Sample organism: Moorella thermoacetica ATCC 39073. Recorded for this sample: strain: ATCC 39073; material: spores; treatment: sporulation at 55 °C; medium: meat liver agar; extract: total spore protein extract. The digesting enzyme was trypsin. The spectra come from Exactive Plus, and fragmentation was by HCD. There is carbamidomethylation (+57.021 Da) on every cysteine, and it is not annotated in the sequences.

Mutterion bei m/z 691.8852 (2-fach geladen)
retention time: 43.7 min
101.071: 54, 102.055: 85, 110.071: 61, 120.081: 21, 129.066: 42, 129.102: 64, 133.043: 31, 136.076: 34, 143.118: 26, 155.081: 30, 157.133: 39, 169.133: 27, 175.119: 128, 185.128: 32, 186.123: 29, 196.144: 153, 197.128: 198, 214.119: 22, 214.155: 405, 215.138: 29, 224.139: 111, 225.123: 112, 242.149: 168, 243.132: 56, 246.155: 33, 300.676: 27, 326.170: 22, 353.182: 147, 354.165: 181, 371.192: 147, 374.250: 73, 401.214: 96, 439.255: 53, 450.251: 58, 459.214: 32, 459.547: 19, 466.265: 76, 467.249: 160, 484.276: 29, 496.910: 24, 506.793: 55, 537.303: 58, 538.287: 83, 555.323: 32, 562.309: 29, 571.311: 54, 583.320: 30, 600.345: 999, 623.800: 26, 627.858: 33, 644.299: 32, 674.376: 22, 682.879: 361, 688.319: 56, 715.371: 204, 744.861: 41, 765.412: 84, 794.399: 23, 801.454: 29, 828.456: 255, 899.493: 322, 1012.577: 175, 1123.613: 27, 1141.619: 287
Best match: QIELALDPEKAR
Conf.: almost certain
Alternative assignments: n/a
Modified residues: none
Chemical formula: C60H103N17O20
Calculated monoisotopic mass: 1381.7565 Da
Precursor mass error: -0.5 ppm
Backbone bonds with an ion: 10 of 11
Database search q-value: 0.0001
Stretches of unproven order: P8-E9
Peak labels:
600.345: y(5)
214.155: a(2)
682.879: parent-H2O++
899.493: y(8)
1141.619: y(10)
828.456: y(7)
715.371: y(6)
354.165: b(3)-NH3
1012.577: y(9)
242.149: b(2)
467.249: b(4)-NH3
371.192: b(3)
353.182: b(3)-H2O
175.119: y(1)
225.123: b(2)-NH3
224.139: b(2)-H2O
102.055: E immonium
765.412: b(7)-H2O
538.287: b(5)-NH3
466.265: b(4)-H2O
374.250: y(3)
450.251: y(8)++
537.303: b(5)-H2O
243.132: internal-IE
506.793: y(9)++
101.071: a(1)
571.311: y(10)++
157.133: internal-LA-CO
246.155: y(2)
627.858: y(11)++
185.128: internal-LA
583.320: y(5)-NH3
484.276: b(4)
562.309: y(10)-H2O++
215.138: internal-IE-CO
1123.613: y(10)-H2O
326.170: internal-LDP